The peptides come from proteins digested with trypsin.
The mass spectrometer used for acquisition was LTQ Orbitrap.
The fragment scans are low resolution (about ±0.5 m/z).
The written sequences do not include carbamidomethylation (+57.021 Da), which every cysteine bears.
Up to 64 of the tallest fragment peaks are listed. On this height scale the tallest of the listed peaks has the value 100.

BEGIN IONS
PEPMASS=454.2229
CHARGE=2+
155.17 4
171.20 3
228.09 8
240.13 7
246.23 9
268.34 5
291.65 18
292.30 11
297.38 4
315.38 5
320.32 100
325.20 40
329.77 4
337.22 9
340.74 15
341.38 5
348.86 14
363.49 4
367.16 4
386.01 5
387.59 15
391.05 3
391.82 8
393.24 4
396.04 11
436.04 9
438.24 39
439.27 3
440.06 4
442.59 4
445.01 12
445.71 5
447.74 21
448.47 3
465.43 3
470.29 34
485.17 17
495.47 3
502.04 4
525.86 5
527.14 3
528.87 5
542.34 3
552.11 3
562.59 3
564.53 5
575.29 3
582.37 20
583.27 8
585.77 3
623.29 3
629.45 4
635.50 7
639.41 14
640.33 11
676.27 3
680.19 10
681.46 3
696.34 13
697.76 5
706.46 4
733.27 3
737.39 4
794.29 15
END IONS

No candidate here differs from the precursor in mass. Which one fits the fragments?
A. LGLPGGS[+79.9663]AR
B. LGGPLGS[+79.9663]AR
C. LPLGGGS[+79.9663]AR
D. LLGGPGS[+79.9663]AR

Answer: B, LGGPLGS[+79.9663]AR.

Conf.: 98%
Peak annotations: b2 171.20; y2 246.23; y6-H3PO4++ 291.65; y5++ 292.30; y7-H3PO4++ 320.32; b4 325.20; y6++ 340.74; y8-H3PO4++ 348.86; y3-NH3 396.04; b5 438.24; b5 iso1 439.27; precursor-H2O++ 445.01; y4 470.29; y5-H3PO4 485.17; y6-H3PO4 582.37; y5 583.27; y7-H3PO4 639.41; y6 680.19; y8-H3PO4 696.34; b8 733.27; y7 737.39; y8 794.29